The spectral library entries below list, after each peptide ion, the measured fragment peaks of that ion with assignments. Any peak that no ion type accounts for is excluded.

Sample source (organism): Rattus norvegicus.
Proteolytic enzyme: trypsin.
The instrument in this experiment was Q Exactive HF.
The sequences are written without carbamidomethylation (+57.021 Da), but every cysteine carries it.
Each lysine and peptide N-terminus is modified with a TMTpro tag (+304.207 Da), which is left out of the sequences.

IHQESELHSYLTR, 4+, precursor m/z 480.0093
- 110.071 <100> imm(H)
- 136.076 <5> imm(Y)
- 175.119 <8> y1
- 223.108 <3> int(SY-CO)
- 251.103 <2> int(SY)
- 259.140 <4> y2-NH3
- 276.166 <3> y2
- 305.214 <8> whole tag
- 389.251 <8> y3
- 390.303 <9> a1
- 418.298 <27> b1
- 527.362 <2> a2
- 552.314 <13> y4
- 555.357 <17> b2
- 639.346 <43> y5
- 683.416 <11> b3
- 758.394 <8> y6-H2O
- 776.404 <21> y6
- 812.458 <12> b4
- 871.480 <3> y7-H2O
- 881.479 <6> b5-H2O
- 889.487 <6> y7
- 899.491 <7> b5
- 1000.537 <4> a6
- 1010.516 <14> b6-H2O
- 1028.532 <18> b6
- 1105.563 <6> y9
- 1124.594 <2> b7-NH3
- 1141.616 <5> b7
- 1216.594 <3> y10-H2O
- 1234.606 <3> y10
- 1344.644 <6> y11-H2O
- 1499.719 <3> y12
Probability correct: 0.99

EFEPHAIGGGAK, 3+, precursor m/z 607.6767
- 110.071 <36> imm(H)
- 120.081 <4> imm(F)
- 207.124 <16> int(PH-CO)
- 209.103 <3> int(HA)
- 235.119 <15> int(PH)
- 305.214 <4> whole tag
- 306.156 <5> int(PHA)
- 434.257 <13> b1
- 451.320 <11> y1
- 463.738 <2> b5-H2O++
- 522.357 <4> y2
- 579.378 <6> y3
- 581.325 <18> b2
- 636.400 <13> y4
- 682.373 <9> a3
- 693.421 <55> y5
- 710.368 <100> b3
- 806.505 <28> y6
- 807.420 <34> b4
- 877.542 <17> y7
- 916.484 <40> a5
- 944.479 <67> b5
- 987.522 <7> a6
- 1014.603 <2> y8
- 1015.516 <26> b6
- 1100.607 <3> a7
- 1111.654 <7> y9
- 1128.602 <4> b7
- 1821.014 <3> prec
Probability correct: 0.99